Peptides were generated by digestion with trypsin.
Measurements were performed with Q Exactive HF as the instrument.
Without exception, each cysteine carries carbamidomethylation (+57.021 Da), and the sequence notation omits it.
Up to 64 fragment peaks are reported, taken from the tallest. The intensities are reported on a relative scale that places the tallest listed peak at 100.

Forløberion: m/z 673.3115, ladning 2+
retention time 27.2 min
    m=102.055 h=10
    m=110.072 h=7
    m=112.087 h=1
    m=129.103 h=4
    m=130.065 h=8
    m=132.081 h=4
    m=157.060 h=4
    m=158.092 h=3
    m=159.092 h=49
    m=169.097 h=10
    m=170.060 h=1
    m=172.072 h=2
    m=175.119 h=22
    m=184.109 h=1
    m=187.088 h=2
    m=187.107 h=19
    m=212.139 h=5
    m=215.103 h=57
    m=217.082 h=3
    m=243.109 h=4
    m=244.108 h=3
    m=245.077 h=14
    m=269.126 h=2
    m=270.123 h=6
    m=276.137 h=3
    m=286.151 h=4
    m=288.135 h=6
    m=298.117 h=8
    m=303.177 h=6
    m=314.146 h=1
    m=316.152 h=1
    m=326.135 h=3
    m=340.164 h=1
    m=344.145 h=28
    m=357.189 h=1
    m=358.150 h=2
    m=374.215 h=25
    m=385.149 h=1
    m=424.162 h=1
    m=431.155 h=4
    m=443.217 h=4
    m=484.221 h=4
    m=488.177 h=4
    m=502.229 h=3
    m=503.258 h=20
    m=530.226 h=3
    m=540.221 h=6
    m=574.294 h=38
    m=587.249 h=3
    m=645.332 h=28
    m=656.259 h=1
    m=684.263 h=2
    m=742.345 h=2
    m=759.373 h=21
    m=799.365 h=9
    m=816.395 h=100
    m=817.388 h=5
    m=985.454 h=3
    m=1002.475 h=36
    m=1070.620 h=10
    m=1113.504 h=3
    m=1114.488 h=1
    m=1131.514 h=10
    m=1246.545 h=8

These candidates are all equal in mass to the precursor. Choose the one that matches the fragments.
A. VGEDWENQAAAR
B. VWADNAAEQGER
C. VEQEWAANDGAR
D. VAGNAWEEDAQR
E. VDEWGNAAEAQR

Answer: E, VDEWGNAAEAQR.

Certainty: 99%
Peak identities:
816.40 → y8
215.10 → b2
159.09 → W immonium
574.29 → y5
1002.48 → y9
344.15 → b3
645.33 → y6
374.22 → y3
175.12 → y1
759.37 → y7
503.26 → y4
187.11 → a2
245.08 → int. DE
102.06 → E immonium
1131.51 → y10
799.37 → y8-NH3
1246.55 → y11
303.18 → y2
431.16 → int. DEW
488.18 → int. DEWG
243.11 → int. GNA
286.15 → y2-NH3
985.45 → y9-NH3
530.23 → b4
158.09 → y1-NH3
217.08 → int. DE-CO
587.25 → b5
326.14 → b3-H2O
244.11 → int. WG
502.23 → a4
1113.50 → y10-H2O
684.26 → b6-NH3
358.15 → int. WGN
172.07 → int. GN
742.35 → y7-NH3
112.09 → R-NH3 immonium
314.15 → int. GNAA
357.19 → y3-NH3
1114.49 → y10-NH3
316.15 → a3